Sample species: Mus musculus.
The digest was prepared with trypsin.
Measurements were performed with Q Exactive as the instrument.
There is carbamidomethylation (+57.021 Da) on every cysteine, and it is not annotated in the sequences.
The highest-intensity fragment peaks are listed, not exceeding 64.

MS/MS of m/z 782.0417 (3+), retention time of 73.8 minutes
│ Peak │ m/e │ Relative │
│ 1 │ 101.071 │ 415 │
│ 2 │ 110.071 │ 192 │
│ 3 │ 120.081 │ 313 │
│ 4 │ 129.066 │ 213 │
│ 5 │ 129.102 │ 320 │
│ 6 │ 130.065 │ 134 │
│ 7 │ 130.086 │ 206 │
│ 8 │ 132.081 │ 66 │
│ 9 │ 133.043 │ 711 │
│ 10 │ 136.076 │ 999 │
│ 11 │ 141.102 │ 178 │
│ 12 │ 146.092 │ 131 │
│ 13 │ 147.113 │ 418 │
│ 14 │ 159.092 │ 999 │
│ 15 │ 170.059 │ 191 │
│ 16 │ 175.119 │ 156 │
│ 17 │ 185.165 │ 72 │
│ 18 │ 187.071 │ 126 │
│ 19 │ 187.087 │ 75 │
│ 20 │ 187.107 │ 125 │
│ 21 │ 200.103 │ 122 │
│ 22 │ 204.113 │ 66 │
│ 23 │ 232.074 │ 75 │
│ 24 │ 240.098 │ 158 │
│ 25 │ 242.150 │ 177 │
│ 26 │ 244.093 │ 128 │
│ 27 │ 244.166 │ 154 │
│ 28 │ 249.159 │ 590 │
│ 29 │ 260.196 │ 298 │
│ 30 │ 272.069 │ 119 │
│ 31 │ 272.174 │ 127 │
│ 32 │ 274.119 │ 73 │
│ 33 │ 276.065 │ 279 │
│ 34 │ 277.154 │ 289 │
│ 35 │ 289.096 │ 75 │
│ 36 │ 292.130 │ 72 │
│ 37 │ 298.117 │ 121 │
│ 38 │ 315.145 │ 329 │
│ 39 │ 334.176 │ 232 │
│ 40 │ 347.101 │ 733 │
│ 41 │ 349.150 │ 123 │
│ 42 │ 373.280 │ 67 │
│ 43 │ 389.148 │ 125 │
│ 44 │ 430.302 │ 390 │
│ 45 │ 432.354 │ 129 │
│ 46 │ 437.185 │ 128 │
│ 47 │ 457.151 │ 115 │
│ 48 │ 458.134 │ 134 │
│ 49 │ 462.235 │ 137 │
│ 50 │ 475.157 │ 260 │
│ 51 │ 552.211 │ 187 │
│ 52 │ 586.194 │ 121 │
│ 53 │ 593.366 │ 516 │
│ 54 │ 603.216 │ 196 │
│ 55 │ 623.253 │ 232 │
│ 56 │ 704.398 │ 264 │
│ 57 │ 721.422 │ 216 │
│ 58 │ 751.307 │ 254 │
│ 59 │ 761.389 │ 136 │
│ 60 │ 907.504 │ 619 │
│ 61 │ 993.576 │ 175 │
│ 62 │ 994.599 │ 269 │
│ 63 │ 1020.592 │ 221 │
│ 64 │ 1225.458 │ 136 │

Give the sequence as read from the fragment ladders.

From precursor m/z 782.0417 and charge 3+, the neutral mass comes to 2343.103 Da.

y ions in order from the C-terminus, measured from water plus a proton (19.018):
y1 147.113: +128.095 = K
y2 260.196: +113.083 = L/I
y3 373.280: +113.084 = L/I
y4 430.302: +57.022 = G
y5 593.366: +163.064 = Y
y6 721.422: +128.056 = Q
y7 907.504: +186.082 = W
y8 1020.592: +113.088 = L/I
MH+ exceeds the last y ion by 1323.52, corresponding to a stretch that the mass alone does not identify

Beginning at a proton (1.007), read the b ions from the N-terminus:
b2 277.154: +276.147 = a gap, perhaps L/I + Y
b3 437.185: +160.031 = C(+57.02)
b4 552.211: +115.026 = D
b5 623.253: +71.042 = A
b6 751.307: +128.054 = Q
b ion 1225.458: +474.151 = a stretch that the mass alone does not identify

b 1225.458 plus y 1020.592 differs from the neutral mass plus two protons by 99.07 = V

Together the steps give <276.147>CDAQ<474.151>VLWQYGLLK, with each open stretch written as its mass. I and L are not distinguished.

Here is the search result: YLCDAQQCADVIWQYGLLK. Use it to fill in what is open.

276.147 Da is YL, whose residues add up to 276.147.
474.151 Da is QC(cam)AD, whose residues add up to 474.153.
Whole peptide: calculated 2343.103 Da, measured 2343.103.

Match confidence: 99%
Annotation: y1+ 147.113, y2+ 260.196, y3+ 373.280, y4+ 430.302, y5+ 593.366, y6+ 721.422, y7+ 907.504, y8+ 1020.592, b2+ 277.154, b3+ 437.185, b4+ 552.211, b5+ 623.253, b6+ 751.307, b10+ 1225.458, y1-H2O+ 129.102, y1-NH3+ 130.086, y6-NH3+ 704.398, a2+ 249.159, int DA 187.071, int AQ 200.103, int CA 232.074, int LC 274.119, int CD 276.065, int QC 289.096, int QY 292.130, int WQ 315.145, int YGL 334.176, int CDA 347.101, int QYG 349.150, int LCD 389.148, int QYGL 462.235, int CDAQ 475.157, imm(Q) 101.071, imm(C(cam)) 133.043, imm(Y) 136.076, imm(W) 159.092